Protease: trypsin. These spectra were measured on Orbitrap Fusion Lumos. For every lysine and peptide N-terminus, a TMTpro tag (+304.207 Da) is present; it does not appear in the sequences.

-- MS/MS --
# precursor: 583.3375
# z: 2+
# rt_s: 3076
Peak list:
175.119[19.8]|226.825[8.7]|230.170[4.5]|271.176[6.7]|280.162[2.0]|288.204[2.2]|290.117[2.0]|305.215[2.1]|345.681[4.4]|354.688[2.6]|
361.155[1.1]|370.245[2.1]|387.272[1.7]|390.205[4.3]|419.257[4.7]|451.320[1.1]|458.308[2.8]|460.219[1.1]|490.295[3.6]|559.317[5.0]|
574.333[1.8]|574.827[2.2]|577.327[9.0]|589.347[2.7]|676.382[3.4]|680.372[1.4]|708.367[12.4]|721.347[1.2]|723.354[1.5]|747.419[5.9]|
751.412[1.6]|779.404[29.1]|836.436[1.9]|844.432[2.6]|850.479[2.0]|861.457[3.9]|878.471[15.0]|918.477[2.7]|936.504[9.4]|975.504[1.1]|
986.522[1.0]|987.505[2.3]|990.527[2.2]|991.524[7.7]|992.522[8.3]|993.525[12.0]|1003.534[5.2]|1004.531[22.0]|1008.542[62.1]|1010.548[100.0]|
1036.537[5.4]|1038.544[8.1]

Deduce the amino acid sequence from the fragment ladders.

The precursor ion (m/z 583.3375, charge 2+) has a neutral mass of 1164.660 Da.

The y series is read from the C-terminus and starts from water plus a proton (19.018):
y1 175.119: +156.101 = R
y2 288.204: +113.085 = L/I
y3 387.272: +99.068 = V
y4 458.308: +71.036 = A
y5 589.347: +131.039 = M
y6 676.382: +87.035 = S
y7 747.419: +71.037 = A
Taking the last y ion from MH+ leaves 418.25 = N with the terminal +304.21

Stepping through the b ions from the N-terminus, beginning from a proton (1.007):
b1 419.257: +418.250 = N with the terminal +304.21
b2 490.295: +71.038 = A
b3 577.327: +87.032 = S
b4 708.367: +131.040 = M
b5 779.404: +71.037 = A
b6 878.471: +99.067 = V
Whole peptide (MH+, less water) minus the last b ion: 269.19 = a gap, perhaps L/I + R

NASMAVLR is the matched peptide, and its calculated mass is 1164.661 Da. Note that the steps do not separate L from I.

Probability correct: 99%
What each peak is: 175.119 y1 | 271.176 y2-17 | 288.204 y2 | 290.117 int ASM | 305.215 intact tag | 361.155 int ASMA | 370.245 y3-17 | 387.272 y3 | 419.257 b1 | 458.308 y4 | 490.295 b2 | 559.317 b3-18 | 574.333 prec-18(2+) | 574.827 prec-17(2+) | 577.327 b3 | 589.347 y5 | 676.382 y6 | 680.372 a4 | 708.367 b4 | 747.419 y7 | 751.412 a5 | 779.404 b5 | 850.479 a6 | 878.471 b6